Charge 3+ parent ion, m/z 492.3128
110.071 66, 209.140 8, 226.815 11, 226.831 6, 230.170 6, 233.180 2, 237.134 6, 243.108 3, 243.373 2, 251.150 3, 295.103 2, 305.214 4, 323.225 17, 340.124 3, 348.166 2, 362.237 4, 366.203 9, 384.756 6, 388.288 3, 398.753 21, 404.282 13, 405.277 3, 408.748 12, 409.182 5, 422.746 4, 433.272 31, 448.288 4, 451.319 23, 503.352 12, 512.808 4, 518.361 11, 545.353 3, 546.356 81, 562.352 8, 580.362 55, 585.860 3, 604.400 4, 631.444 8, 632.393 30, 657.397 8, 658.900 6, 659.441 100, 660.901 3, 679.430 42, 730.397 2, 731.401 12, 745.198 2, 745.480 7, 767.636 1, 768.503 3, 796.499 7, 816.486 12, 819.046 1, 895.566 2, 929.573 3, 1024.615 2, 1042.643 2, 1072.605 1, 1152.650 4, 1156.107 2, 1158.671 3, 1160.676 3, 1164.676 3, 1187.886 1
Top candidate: [TMTpro]-GALLHVEK[TMTpro], probability 0.99
PTMs: a TMTpro tag on the N-terminus and a TMTpro tag on K8
Molecular formula: C55[13C]14H117N13[15N]4O17
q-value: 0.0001
Order not shown by the fragments: none
Explained peaks:
110.071: imm(H)
209.140: HV-CO internal
237.134: HV internal
251.150: LH internal
305.214: cleaved tag
362.237: b_1
398.753: b_5²⁺
405.277: a_2
408.748: y_4²⁺
433.272: b_2
448.288: b_6²⁺
451.319: y_1
512.808: b_7²⁺
518.361: a_3
546.356: b_3
562.352: y_2-H2O
580.362: y_2
631.444: a_4
659.441: b_4
679.430: y_3
768.503: a_5
796.499: b_5
816.486: y_4
895.566: b_6
929.573: y_5
1024.615: b_7

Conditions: Enzymatic digestion was performed using trypsin. Spectra from Orbitrap Fusion Lumos.